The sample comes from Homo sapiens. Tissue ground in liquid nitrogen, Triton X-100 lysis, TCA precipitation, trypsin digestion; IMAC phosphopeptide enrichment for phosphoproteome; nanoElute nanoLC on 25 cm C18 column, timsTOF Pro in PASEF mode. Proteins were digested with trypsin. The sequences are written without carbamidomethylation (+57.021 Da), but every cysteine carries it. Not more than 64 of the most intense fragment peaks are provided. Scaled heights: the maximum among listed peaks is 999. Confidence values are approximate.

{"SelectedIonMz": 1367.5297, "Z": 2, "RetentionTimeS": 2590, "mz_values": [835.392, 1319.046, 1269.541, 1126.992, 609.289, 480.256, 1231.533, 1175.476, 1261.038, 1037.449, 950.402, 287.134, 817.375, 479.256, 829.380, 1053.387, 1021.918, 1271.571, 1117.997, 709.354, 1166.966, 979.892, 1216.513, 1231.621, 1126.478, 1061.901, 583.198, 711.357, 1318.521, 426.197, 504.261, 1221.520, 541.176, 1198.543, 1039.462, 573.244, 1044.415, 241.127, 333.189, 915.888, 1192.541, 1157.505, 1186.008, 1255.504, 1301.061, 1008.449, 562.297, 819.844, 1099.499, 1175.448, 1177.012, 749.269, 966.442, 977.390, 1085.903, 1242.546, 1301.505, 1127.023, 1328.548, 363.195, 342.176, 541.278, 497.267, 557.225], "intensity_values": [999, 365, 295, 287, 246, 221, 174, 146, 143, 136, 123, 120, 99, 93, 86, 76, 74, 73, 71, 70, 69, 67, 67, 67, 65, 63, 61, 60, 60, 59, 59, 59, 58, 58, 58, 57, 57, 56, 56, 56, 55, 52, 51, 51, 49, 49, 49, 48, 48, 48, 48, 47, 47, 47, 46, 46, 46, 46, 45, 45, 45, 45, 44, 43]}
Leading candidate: GQTPLT(+79.97)EGS(+79.97)EDLDGHSDPEESFAR
Certainty: probable, 90%
Modified residues: phosphorylation on T6 and phosphorylation on S9 | Error: -1.2 ppm | Matched intensity: 41% | Bond coverage: 7 of 23 | Protein match: Reticulophagy regulator 3 (RETREG3, Q86VR2) | Residues: 305-328 | Protein's organism: Homo sapiens | Precursor neutral mass: 2733.045 Da | Residues the ladder does not order: G1-T3, P4-L5, T6-D13, G14-H15, S16-D17, P18-E19, S21-R24
Assignments:
  287.134 b3
  479.256 b5-H2O
  480.256 y4
  497.267 b5
  609.289 y5
  709.354 b7-H3PO4
  817.375 y7-H2O
  835.392 y7
  979.892 y18-H3PO4 2+
  1037.449 y9
  1157.505 y10-NH3
  1175.476 y21-H3PO4 2+
  1231.533 y11
  1318.521 precursor-H3PO4 2+
  1328.548 y12-H2O